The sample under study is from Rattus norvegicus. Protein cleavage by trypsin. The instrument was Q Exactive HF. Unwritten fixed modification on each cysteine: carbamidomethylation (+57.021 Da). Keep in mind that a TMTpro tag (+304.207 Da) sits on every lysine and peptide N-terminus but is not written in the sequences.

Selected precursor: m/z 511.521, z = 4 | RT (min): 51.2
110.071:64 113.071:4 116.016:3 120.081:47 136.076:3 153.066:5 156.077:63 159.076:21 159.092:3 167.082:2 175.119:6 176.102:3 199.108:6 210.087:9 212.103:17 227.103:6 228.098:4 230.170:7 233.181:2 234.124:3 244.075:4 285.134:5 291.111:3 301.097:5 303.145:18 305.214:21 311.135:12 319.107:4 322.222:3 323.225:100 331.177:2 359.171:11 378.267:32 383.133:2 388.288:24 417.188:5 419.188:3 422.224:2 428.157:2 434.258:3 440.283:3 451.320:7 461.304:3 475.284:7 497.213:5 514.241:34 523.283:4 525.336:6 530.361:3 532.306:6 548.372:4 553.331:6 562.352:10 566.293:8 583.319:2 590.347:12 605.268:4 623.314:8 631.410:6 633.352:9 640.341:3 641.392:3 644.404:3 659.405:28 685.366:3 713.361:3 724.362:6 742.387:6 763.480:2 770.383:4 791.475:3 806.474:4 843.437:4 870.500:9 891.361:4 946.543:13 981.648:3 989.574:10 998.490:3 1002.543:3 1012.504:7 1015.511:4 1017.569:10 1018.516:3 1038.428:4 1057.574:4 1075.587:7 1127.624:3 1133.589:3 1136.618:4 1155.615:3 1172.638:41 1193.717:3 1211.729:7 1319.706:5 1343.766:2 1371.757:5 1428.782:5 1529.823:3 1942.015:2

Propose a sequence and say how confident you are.
1. TGCTFPEKPNFH: 0.99

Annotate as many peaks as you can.
imm(H) at 110.071, y_1 at 156.077, imm(F) at 120.081, y_7 at 1172.638, y_4 at 514.241, a_1 at 378.267, internal PEK at 659.405, tag ion at 305.214, y_2 at 303.145, y_5 at 946.543, internal PNF at 359.171, internal PEKPNF at 1017.569, internal PEKPN at 870.500, b_3 at 623.314, y_6 at 1075.587, b_4 at 724.362, y_8 at 1319.706, y_2-H2O at 285.134, internal GCT-H2O at 301.097, y_3 at 417.188, y_4-NH3 at 497.213, internal GCT at 319.107, internal FPEK at 806.474, y_6-H2O at 1057.574, y_7-NH3 at 1155.615, internal PEK-H2O at 641.392, internal KPNF at 791.475, internal KPN at 644.404, b_8 at 1529.823